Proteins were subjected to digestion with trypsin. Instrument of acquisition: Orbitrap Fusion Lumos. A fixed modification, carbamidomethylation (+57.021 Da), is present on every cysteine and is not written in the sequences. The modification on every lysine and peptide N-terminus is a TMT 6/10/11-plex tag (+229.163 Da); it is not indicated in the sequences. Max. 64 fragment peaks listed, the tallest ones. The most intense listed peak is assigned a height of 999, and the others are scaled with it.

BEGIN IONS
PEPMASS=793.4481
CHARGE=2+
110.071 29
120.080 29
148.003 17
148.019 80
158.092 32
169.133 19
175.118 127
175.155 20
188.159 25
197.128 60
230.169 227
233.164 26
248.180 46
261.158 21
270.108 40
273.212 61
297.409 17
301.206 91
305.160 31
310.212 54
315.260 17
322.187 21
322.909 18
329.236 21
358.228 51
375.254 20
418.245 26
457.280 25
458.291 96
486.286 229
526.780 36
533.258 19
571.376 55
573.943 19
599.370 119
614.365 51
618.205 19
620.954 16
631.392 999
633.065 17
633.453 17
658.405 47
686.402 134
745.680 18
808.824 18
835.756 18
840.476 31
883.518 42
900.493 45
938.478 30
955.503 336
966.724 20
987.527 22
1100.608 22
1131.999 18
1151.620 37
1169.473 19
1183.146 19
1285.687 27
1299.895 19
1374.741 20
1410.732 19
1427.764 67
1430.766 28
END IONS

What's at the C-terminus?
R (arginine).

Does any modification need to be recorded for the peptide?
The answer is no.

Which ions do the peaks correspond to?
y1 +R 175.118; y2 +F 322.187; y5 +PVL 631.392; y8 +PGD 900.493; y9 +S 987.527; y10 +L 1100.608; y12 +GQ 1285.687; b1 +A 301.206; b2 +G 358.228; b3 +Q 486.286; b4 +L 599.370; b5 +S 686.402; b7 +PG 840.476; b8 +D 955.503; b10 +PV 1151.620; y1-17 158.092; y2-17 305.160; y3-17 418.245; y5-17 614.365; b8-17 938.478; a1 273.212; a3 458.291; a4 571.376; a5 658.405; internal PV-28 169.133; internal PV 197.128; internal LF-28 233.164; internal LF 261.158; internal PGD 270.108; internal PVL 310.212; internal PVLF 457.280; immonium F 120.080; cleaved tag 230.169

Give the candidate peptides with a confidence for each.
1. AGQLSPGDPVLFR: very strong